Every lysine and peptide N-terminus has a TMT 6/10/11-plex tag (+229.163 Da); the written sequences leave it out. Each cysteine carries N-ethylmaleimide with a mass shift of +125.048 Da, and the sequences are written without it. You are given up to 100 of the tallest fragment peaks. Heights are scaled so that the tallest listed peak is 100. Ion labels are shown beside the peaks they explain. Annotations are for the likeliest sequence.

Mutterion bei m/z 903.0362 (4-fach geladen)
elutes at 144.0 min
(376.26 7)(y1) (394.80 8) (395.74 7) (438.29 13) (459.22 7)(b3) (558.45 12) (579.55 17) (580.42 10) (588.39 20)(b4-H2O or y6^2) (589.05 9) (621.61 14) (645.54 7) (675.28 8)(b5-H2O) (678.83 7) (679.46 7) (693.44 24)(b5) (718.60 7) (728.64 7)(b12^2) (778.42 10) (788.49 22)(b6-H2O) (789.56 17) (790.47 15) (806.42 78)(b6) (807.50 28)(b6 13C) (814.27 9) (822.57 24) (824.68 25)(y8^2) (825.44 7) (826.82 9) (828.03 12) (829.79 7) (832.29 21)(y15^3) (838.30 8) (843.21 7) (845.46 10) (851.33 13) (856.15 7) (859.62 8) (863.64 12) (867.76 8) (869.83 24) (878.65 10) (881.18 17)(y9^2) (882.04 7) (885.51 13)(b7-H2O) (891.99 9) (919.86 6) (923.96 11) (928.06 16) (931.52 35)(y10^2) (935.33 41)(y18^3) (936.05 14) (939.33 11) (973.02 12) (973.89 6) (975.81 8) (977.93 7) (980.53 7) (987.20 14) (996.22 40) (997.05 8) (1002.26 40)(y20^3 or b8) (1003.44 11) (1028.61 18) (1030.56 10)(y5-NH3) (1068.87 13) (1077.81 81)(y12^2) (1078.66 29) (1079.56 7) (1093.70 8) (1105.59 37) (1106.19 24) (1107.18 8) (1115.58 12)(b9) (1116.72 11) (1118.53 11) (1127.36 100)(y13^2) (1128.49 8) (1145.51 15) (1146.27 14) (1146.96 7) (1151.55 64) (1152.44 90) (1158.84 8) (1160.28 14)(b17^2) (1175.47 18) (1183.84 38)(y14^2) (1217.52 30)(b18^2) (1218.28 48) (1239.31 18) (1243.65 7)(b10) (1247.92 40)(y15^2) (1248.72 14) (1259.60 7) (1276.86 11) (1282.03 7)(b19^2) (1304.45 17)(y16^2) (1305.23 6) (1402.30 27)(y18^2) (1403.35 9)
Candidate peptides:
  TGAFSIPVIQIVYETLKDQQEGKK (99%)
Modified residues: only the fixed ones | Backbone bonds with an ion: 15 of 23 | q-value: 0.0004 | Precursor neutral mass: 3608.116 Da | Order not fixed by the main ion series: T1-A3, F4-S5, P7-V8, Y13-E14, Q20-K23

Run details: In terms of species, the sample is from Mus musculus. The proteins had been digested by trypsin. Peptides were fragmented with CID and the spectra were recorded on LTQ Orbitrap Velos. Low-resolution MS/MS; allow 0.5 m/z on fragment masses.